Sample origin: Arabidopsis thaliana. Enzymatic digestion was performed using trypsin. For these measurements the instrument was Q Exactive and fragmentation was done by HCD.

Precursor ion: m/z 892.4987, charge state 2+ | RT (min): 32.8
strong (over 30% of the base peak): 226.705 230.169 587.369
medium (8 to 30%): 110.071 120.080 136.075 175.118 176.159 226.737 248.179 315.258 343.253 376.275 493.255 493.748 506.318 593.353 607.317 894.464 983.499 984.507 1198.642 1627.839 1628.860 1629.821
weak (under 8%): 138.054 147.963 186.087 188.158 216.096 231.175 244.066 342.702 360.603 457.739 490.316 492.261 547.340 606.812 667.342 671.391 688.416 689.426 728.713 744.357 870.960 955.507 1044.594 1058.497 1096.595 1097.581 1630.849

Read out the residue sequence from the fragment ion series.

Precursor: m/z 892.4987; charge: 2+; neutral mass: 1782.983 Da.

y-ion ladder, read starting at the C-terminus, from H2O plus a proton (19.018):
y1 376.275: +357.257 = K(+229.16)
y2 490.316: +114.041 = N
y3 587.369: +97.053 = P
y4 688.416: +101.047 = T
y 1044.594: +356.178 = residues left unassigned
What is left from the last y ion to MH+: 739.40 = residues left unassigned

b ladder as read from the N-terminus, with a proton (1.007) as the base:
b1 343.253: +342.246 = L/I with the terminal +229.16
b2 506.318: +163.065 = Y
b3 593.353: +87.035 = S
b 983.499: +390.146 = residues left unassigned
b 1096.595: +113.096 = L/I

b 593.353 plus y 1044.594 differs from the neutral mass plus two protons by 147.05 = F
b 983.499 plus y 1044.594 differs from the neutral mass plus two protons by 243.10 = a gap that fits D + Q, or E + N, or G + W (order open)

Reading, N- to C-terminus: [+229.1629]-LYSF[243.10 Da]LTPNK[+229.1629] (unresolved stretches are given as masses). Each L may be isoleucine.

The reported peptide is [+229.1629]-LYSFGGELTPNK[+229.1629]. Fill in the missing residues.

243.10 Da is GGE, whose residues add up to 243.086.
Its calculated mass is 1782.992 Da, and the precursor gives 1782.983.

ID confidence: 99%
Fragment assignments:
230.169	whole tag
587.369	y3
343.253	b1
376.275	y1
315.258	a1
136.075	imm Y
593.353	b3
506.318	b2
983.499	b7
120.080	imm F
231.175	whole tag 13C
688.416	y4
1097.581	b8 13C
490.316	y2
1096.595	b8
671.391	y4-NH3
1044.594	y8
955.507	a7